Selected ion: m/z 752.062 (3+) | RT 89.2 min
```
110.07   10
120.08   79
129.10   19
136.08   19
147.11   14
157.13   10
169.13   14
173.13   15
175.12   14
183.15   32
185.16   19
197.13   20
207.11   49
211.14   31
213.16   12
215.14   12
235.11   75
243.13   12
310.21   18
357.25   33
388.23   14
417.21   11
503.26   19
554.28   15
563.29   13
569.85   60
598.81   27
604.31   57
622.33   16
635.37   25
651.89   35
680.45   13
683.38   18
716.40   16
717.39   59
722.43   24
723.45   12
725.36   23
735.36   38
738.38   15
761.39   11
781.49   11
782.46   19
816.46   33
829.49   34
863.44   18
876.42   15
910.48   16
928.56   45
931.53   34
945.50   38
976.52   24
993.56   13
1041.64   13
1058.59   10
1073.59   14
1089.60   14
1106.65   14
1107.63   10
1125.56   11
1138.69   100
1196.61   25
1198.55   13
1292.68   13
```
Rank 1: AAELFHQLSQALEVLTDAAAR
Probability correct: 0.90
Next best: nothing close
Modifications: none
Elemental formula: C99H160N28O32
Monoisotopic mass: 2253.1753 Da
Backbone bonds with an ion: 10 of 20
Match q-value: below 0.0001
Protein: DnaJ homolog subfamily C member 17 (Dnajc17, Q91WT4)
Location: 49-69
Residues whose order the peaks leave open: A1-L8, S9-Q10
Labelled peaks: imm(H) (110.07), imm(F) (120.08), y1 (175.12), y4 (388.23), y5 (503.26), b10++ (563.29), b11++ (598.81), y6 (604.31), y7 (717.39), y8 (816.46), b8 (910.48), y9 (945.50), y10 (1058.59), b10 (1125.56), b11 (1196.61)

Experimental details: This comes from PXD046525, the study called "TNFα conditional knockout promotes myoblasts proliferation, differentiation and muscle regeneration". Material from Mus musculus was analysed. Sample conditions: material: primary myoblasts; genotype: floxed control (Tnf flox); time: 2 days differentiation; extract: nuclear protein fraction. Digestion protease: trypsin. The peptide ions were fragmented by HCD; the mass spectrometer was Orbitrap Exploris 480.